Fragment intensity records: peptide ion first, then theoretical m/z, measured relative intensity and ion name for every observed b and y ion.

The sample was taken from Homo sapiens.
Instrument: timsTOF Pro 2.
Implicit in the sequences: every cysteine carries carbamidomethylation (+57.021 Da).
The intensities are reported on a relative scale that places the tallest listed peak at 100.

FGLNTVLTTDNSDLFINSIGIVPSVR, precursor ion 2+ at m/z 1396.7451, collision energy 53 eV
458.272; 91 = y4
557.341; 69 = y5
632.340; 100 = b6
727.446; 34 = y7
927.562; 35 = y9
947.520; 62 = b9
1041.605; 32 = y10
1062.547; 63 = b10
1154.689; 18 = y11
1301.758; 19 = y12
1414.842; 32 = y13
1638.801; 34 = b15

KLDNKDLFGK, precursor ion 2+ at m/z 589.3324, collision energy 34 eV
351.203; 41 = y3
357.213; 41 = b3
464.287; 59 = y4
471.256; 91 = b4
579.314; 100 = y5
599.351; 42 = b5
707.409; 38 = y6
714.378; 27 = b6
821.452; 24 = y7
827.462; 7 = b7
936.479; 45 = y8
974.531; 7 = b8
1031.552; 40 = b9
1049.563; 27 = y9

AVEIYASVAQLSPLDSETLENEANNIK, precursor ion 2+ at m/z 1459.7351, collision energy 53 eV
488.283; 34 = y4
559.320; 100 = y5
647.340; 36 = b6
688.362; 29 = y6
1145.620; 27 = b11
1232.652; 13 = b12
1274.622; 52 = y11
1476.681; 38 = y13

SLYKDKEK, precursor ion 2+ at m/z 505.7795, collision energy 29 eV
404.250; 43 = y3
519.277; 100 = y4
607.309; 67 = b5
647.372; 74 = y5
810.436; 86 = y6
864.446; 17 = b7

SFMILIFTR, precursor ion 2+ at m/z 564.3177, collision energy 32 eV
235.108; 32 = b2
276.167; 19 = y2
366.148; 15 = b3
423.235; 53 = y3
479.232; 27 = b4
536.319; 92 = y4
592.316; 4 = b5
649.403; 100 = y5
762.487; 57 = y6
893.528; 33 = y7
1040.596; 4 = y8

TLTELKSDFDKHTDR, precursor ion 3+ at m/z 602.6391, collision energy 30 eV
328.677; 75 = y5++
391.194; 88 = y3
459.725; 47 = y7++
528.253; 78 = y4
560.755; 100 = y9++
624.802; 93 = y10++
656.347; 98 = y5
681.344; 36 = y11++
745.865; 88 = y12++
796.389; 95 = y13++
852.931; 19 = y14++
1033.470; 19 = y8
1120.502; 20 = y9
1278.658; 17 = b11

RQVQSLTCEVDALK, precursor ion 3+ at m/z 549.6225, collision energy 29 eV
147.113; 28 = y1
260.197; 31 = y2
331.234; 12 = y3
384.235; 66 = b3
407.233; 57 = b7++
446.261; 27 = y4
512.294; 31 = b4
545.329; 14 = y5
599.326; 100 = b5
674.372; 50 = y6
712.410; 33 = b6
813.458; 5 = b7
834.403; 42 = y7
935.450; 59 = y8
973.488; 26 = b8
1048.534; 43 = y9
1102.531; 21 = b9
1135.566; 16 = y10

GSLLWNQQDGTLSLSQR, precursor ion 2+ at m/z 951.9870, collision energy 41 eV
258.145; 54 = b3
303.178; 30 = y2
371.229; 20 = b4
390.210; 100 = y3
503.294; 41 = y4
557.308; 38 = b5
590.326; 51 = y5
671.351; 59 = b6
703.410; 6 = y6
799.410; 7 = b7
804.457; 24 = y7
861.479; 34 = y8
927.468; 12 = b8
976.506; 43 = y9
1042.495; 13 = b9
1099.517; 33 = b10
1104.564; 28 = y10
1232.623; 34 = y11
1313.648; 7 = b12
1346.666; 21 = y12
1400.680; 6 = b13
1532.745; 31 = y13
1600.797; 6 = b15
1645.829; 6 = y14

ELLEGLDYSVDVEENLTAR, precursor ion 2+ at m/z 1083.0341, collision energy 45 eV
243.134; 100 = b2
246.156; 49 = y2
356.218; 51 = b3
542.282; 34 = b5
574.331; 39 = y5
655.366; 61 = b6
770.393; 25 = b7
832.416; 34 = y7
933.456; 43 = b8
1046.511; 35 = y9
1145.580; 52 = y10
1232.612; 61 = y11
1395.675; 35 = y12
1623.786; 38 = y14
1680.807; 22 = y15

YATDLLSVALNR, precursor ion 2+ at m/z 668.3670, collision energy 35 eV
235.108; 50 = b2
336.155; 29 = b3
402.246; 17 = y3
451.182; 35 = b4
473.283; 27 = y4
564.266; 16 = b5
572.352; 95 = y5
659.383; 100 = y6
772.468; 51 = y7
885.552; 17 = y8
1000.579; 35 = y9
1101.626; 33 = y10
1172.663; 23 = y11

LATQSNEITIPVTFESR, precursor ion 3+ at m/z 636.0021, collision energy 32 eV
391.194; 19 = y3
418.219; 40 = y7++
538.262; 10 = y4
639.310; 57 = y5
738.378; 10 = y6
744.352; 35 = b7
835.431; 100 = y7
857.436; 9 = b8
948.515; 10 = y8

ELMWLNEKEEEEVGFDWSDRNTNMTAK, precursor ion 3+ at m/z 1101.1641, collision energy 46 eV
243.134; 64 = b2
319.198; 100 = y3
374.174; 32 = b3
468.240; 47 = y8++
560.254; 32 = b4
662.309; 62 = y11++
673.338; 35 = b5
793.357; 65 = y13++
821.868; 56 = y14++
871.402; 57 = y15++
916.423; 14 = b7
935.473; 91 = y8
1000.444; 99 = y17++
1064.966; 52 = y18++
1173.561; 14 = b9
1193.534; 38 = y20++
1258.056; 12 = y21++
1315.077; 16 = y22++
1323.611; 36 = y11
1426.627; 90 = b23++
1464.659; 53 = y24++
1492.147; 73 = b24++

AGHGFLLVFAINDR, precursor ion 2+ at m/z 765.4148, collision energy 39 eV
266.125; 61 = b3
323.146; 45 = b4
404.189; 21 = y3
470.215; 72 = b5
517.273; 46 = y4
583.299; 96 = b6
588.310; 45 = y5
696.383; 60 = b7
735.378; 33 = y6
795.451; 37 = b8
834.447; 38 = y7
942.520; 16 = b9
947.531; 100 = y8
1060.615; 45 = y9
1207.683; 17 = y10
1264.705; 16 = y11